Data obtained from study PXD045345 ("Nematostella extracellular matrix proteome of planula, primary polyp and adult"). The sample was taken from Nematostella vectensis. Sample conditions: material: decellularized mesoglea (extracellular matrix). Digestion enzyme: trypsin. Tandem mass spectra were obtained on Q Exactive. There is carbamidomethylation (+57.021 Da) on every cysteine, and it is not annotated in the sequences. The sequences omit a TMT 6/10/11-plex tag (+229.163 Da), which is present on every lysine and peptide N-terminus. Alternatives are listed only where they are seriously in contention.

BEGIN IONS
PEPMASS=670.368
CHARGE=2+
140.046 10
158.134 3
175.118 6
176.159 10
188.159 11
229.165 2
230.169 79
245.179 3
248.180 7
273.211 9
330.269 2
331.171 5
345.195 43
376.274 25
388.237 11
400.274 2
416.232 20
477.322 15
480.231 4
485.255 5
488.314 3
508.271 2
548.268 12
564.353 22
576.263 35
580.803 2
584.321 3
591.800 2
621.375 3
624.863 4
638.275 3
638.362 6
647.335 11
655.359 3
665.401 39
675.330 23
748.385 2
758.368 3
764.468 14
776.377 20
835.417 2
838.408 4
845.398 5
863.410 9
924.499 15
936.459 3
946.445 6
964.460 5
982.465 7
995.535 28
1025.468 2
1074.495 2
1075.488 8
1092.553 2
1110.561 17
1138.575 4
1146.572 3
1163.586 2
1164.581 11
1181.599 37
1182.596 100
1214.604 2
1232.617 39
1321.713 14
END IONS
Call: DACVTSTK
Confidence: near certain, 99%
Modified residues: only the fixed ones; Chemical formula: C50[13C]8H100N12[15N]2O19S; Calculated monoisotopic mass: 1338.7219 Da; Matched intensity: 55%; Backbone bonds with an ion: 7 of 7; Species: Nematostella vectensis; Stretches of unproven order: none
Identified fragments:
m/z 230.169: cleaved tag
m/z 345.195: b1
m/z 665.401: y4
m/z 576.263: b3
m/z 995.535: y7
m/z 376.274: y1
m/z 675.330: b4
m/z 564.353: y3
m/z 416.232: b2
m/z 776.377: b5
m/z 924.499: y6
m/z 477.322: y2
m/z 764.468: y5
m/z 548.268: a3
m/z 647.335: a4
m/z 388.237: a2
m/z 863.410: b6
m/z 946.445: b7-18
m/z 845.398: b6-18
m/z 964.460: b7
m/z 936.459: a7
m/z 758.368: b5-18
m/z 748.385: a5
m/z 835.417: a6